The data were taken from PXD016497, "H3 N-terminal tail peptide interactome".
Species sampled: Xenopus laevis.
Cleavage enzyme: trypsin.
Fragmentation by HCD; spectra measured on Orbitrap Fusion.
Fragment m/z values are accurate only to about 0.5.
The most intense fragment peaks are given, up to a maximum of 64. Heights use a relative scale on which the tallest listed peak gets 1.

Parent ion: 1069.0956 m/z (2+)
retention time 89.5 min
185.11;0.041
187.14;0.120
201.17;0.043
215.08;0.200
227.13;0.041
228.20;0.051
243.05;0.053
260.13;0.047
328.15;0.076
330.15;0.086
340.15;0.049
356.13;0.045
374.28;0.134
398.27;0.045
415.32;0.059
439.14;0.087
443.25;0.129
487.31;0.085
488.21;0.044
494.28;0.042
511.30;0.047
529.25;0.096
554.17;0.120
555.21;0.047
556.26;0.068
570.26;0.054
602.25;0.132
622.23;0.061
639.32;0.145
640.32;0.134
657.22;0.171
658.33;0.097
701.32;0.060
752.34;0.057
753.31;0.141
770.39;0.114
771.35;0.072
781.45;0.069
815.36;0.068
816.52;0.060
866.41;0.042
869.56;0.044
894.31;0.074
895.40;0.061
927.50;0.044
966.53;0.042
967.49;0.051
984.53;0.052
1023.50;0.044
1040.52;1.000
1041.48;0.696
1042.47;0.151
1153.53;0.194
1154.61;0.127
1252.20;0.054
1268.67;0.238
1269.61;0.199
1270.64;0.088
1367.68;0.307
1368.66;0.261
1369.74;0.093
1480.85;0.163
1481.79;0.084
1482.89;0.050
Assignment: TILSNQIVDIPQNVDINLK
P(correct): 0.99
Modified residues: none | Calculated mass: 2136.1790 Da | Error: -1.1 ppm | Explained intensity: 74% | Backbone bonds with an ion: 15 of 18 | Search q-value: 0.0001 | Residues the ladder does not order: T1-I2, P11-Q12, L18-K19
Peak labels: 260.13 [y2]; 374.28 [y3]; 487.31 [y4]; 602.25 [y5]; 701.32 [y6]; 815.36 [y7]; 1040.52 [y9]; 1153.53 [y10]; 1268.67 [y11]; 1367.68 [y12]; 1480.85 [y13]; 215.08 [b2]; 328.15 [b3]; 415.32 [b4]; 529.25 [b5]; 657.22 [b6]; 770.39 [b7]; 869.56 [b8]; 984.53 [b9]; 243.05 [y2-NH3]; 356.13 [y3-H2O]; 1023.50 [y9-NH3]; 511.30 [b5-H2O]; 639.32 [b6-H2O]; 752.34 [b7-H2O]; 753.31 [b7-NH3]; 966.53 [b9-H2O]; 967.49 [b9-NH3]; 187.14 [a2]; 658.33 [b6 13C]; 771.35 [b7 13C]; 1041.48 [y9 13C]; 1154.61 [y10 13C]; 1269.61 [y11 13C]; 1368.66 [y12 13C]; 1481.79 [y13 13C]